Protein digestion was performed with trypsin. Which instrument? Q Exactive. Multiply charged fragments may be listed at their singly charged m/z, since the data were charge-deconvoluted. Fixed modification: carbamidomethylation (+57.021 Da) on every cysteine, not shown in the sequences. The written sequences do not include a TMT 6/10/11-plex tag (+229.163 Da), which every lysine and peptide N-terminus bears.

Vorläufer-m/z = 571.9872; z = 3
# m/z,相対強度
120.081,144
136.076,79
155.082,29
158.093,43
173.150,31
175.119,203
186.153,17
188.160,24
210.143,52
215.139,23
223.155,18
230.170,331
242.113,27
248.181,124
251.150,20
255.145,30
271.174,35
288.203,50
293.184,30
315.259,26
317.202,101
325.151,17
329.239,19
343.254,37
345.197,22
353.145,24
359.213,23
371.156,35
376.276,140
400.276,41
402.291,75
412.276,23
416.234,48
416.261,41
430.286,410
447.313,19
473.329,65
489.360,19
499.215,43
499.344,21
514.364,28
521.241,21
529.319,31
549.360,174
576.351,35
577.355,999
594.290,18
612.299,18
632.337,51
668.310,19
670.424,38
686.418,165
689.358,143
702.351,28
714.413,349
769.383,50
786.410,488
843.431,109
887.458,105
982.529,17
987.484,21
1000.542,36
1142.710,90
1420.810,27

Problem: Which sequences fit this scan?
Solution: SLFHITPGSEQIR
Estimated confidence: 0.99

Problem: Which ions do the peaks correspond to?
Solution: 577.355: b(3), 786.410: y(7), 430.286: b(2), 714.413: b(4), 230.170: cleaved tag, 175.119: y(1), 549.360: a(3), 686.418: a(4), 120.081: imm F, 689.358: y(6), 887.458: y(8), 317.202: b(1), 402.291: a(2), 632.337: y(5), 769.383: y(7)-NH3, 288.203: y(2), 158.093: y(1)-NH3, 499.215: PGSEQ internal, 416.261: y(3), 1000.542: y(9), 271.174: y(2)-NH3, 371.156: PGSE internal, 155.082: PG internal, 242.113: PGS internal, 412.276: b(2)-H2O, 215.139: IT internal, 251.150: HI internal, 612.299: PGSEQI internal, 223.155: HI-CO internal, 982.529: y(9)-H2O

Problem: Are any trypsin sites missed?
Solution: None were missed.